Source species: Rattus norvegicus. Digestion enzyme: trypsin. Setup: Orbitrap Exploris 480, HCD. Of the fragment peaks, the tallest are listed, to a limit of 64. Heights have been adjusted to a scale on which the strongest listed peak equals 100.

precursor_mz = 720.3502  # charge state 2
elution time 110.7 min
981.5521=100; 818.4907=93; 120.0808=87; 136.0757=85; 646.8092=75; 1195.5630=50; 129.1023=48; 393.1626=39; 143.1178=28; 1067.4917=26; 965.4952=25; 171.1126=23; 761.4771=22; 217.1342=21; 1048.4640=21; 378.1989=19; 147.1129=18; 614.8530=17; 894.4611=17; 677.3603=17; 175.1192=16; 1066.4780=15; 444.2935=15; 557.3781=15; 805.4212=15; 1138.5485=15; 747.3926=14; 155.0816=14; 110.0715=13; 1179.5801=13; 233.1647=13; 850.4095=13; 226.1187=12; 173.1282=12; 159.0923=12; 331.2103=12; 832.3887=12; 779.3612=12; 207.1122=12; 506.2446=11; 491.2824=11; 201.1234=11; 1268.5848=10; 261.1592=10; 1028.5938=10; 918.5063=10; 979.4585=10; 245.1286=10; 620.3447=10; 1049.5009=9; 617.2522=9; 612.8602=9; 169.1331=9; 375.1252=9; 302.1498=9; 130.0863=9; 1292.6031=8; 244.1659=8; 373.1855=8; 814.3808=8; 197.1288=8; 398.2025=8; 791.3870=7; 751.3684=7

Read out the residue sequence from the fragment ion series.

The precursor sits at m/z 720.3502 with charge 2+, so the neutral mass is 1438.686 Da.

In the y series, reading runs from the C-terminus and begins at water plus a proton (19.018):
y1 147.1129: +128.0951 = K
y(n) 378.1989: +231.0860 = residues left unassigned
y(n) 491.2824: +113.0835 = L/I
y(n) 677.3603: +186.0779 = W
y(n) 805.4212: +128.0609 = Q
y(n) 918.5063: +113.0851 = L/I
y(n) 1067.4917: +148.9854 = C(+45.99)
y(n) 1138.5485: +71.0568 = A
y(n) 1195.5630: +57.0145 = G
y(n) 1292.6031: +97.0401 = P
From the last y ion up to MH+: 147.09 = F

Here is the b series, read from the N-terminus and starting from a proton (1.007):
b2 245.1286: +244.1213 = a gap consistent with F + P, or L/I + M
b3 302.1498: +57.0212 = G
b4 373.1855: +71.0357 = A

These singly charged ions give only part of the sequence: FPGAC(mmts)LQWL(231.0860 Da)K. Each L may be isoleucine.

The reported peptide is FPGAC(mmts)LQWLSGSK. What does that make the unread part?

231.0860 Da is SGS, whose residues add up to 231.086.
The peptide's calculated mass is 1438.674 Da.

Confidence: 99%
What each peak is:
- F immonium, 120.0808
- y1-H2O, 129.1023
- y1-NH3, 130.0863
- y1, 147.1129
- W immonium, 159.0923
- a2, 217.1342
- internal-PGA, 226.1187
- b2, 245.1286
- b3, 302.1498
- b4, 373.1855
- y4, 378.1989
- y5, 491.2824
- b6-H2O, 617.2522
- y12²⁺, 646.8092
- y6, 677.3603
- y7, 805.4212
- y8, 918.5063
- y9-H2O, 1049.5009
- y9, 1067.4917
- y10, 1138.5485
- y11, 1195.5630
- y12, 1292.6031